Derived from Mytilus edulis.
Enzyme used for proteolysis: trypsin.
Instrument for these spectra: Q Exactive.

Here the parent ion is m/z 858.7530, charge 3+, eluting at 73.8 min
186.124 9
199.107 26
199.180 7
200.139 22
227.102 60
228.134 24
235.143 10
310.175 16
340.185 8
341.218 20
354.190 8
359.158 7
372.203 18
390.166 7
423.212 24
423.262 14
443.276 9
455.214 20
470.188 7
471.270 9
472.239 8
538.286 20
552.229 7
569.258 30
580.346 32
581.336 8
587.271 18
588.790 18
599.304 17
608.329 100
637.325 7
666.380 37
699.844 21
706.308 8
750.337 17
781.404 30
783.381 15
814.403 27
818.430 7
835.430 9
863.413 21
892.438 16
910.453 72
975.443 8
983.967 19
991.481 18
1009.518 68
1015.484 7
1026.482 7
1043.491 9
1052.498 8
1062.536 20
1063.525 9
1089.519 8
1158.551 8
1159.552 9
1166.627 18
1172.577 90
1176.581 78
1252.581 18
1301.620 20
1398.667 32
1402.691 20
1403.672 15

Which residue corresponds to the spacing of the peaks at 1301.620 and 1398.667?
The interval measures 97.047 and matches proline (P), residue mass 97.053.

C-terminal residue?
That is lysine (K).

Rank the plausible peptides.
GKWVHPEIDNPEYVEDKDLYK
Probability correct: 99%

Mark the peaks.
186.124 b2, 199.107 internal PE-28, 227.102 internal PE, 310.175 y2, 340.185 internal PEI, 354.190 b3-18, 359.158 internal DKD, 372.203 b3, 390.166 internal PEY, 423.212 internal WVH, 423.262 y3, 443.276 a4, 455.214 internal PEID, 471.270 b4, 472.239 internal VEDK, 538.286 y4, 569.258 internal PEIDN, 588.790 b10^2, 608.329 b5, 637.325 b11^2, 666.380 y5, 699.844 y11^2, 781.404 y6, 783.381 b13^2, 892.438 y7-18, 910.453 y7, 975.443 y16-17^2, 983.967 y16^2, 1009.518 y8, 1043.491 y17-18^2, 1052.498 y17^2, 1062.536 b9, 1158.551 b10-18, 1159.552 b10-17, 1172.577 y9, 1176.581 b10, 1301.620 y10, 1398.667 y11, 1402.691 b12

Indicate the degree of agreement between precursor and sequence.
m/z (calc) = 858.7552; error = -2.6 ppm.

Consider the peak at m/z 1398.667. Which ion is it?
It is y11 at m/z 1398.667: the last 11 residues (PEYVEDKDLYK), charge 1+.

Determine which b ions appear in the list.
b2, b3, b4, b5, b9, b10, b11, b12 and b13.